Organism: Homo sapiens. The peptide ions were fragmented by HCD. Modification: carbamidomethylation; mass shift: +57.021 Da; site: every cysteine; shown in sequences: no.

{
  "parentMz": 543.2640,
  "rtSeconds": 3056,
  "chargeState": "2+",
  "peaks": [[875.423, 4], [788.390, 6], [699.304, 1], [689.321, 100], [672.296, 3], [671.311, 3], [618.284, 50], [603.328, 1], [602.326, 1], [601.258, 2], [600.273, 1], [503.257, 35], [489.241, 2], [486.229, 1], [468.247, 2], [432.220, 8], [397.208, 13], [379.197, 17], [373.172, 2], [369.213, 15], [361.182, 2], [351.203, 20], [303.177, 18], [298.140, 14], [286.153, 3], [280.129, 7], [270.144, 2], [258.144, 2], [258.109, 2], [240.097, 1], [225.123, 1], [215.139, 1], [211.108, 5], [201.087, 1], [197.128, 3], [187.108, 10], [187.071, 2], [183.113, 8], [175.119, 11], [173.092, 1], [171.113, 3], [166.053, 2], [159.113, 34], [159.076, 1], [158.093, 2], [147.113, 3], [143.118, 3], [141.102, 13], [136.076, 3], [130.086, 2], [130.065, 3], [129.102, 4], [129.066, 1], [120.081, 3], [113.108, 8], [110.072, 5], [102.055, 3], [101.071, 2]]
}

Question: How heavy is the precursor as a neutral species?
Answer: 1084.513 Da, from (m/z − 1.00728) × 2.

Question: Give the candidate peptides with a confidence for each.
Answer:
1) [Gln->pyro-Glu]-QVSVADAEQR [almost certain]

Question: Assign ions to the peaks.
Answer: 689.321 -> y6, 618.284 -> y5, 503.257 -> y4, 159.113 -> int. VS-CO, 303.177 -> y2, 379.197 -> b4-H2O, 369.213 -> a4, 298.140 -> b3, 397.208 -> b4, 175.119 -> y1, 187.108 -> int. VS, 183.113 -> a2, 432.220 -> y3, 280.129 -> b3-H2O, 788.390 -> y7, 211.108 -> b2, 875.423 -> y8, 286.153 -> y2-NH3, 671.311 -> y6-H2O, 102.055 -> E immonium, 672.296 -> y6-NH3, 143.118 -> int. VA-CO, 171.113 -> int. VA, 468.247 -> b5, 258.109 -> int. EQ, 601.258 -> y5-NH3, 187.071 -> int. AD, 101.071 -> Q immonium, 258.144 -> int. SVA, 373.172 -> int. SVAD, 158.093 -> y1-NH3, 270.144 -> a3, 159.076 -> int. AD-CO, 600.273 -> y5-H2O, 486.229 -> y4-NH3, 240.097 -> int. EQ-H2O, 201.087 -> int. AE, 173.092 -> int. AE-CO

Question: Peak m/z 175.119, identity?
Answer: m/z 175.119, ion y1, the last residue (R), charge 1+.

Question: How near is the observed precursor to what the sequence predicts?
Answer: Error -1.3 ppm vs. calculated m/z 543.2647.

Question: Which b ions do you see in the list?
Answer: b2, b3, b4 and b5.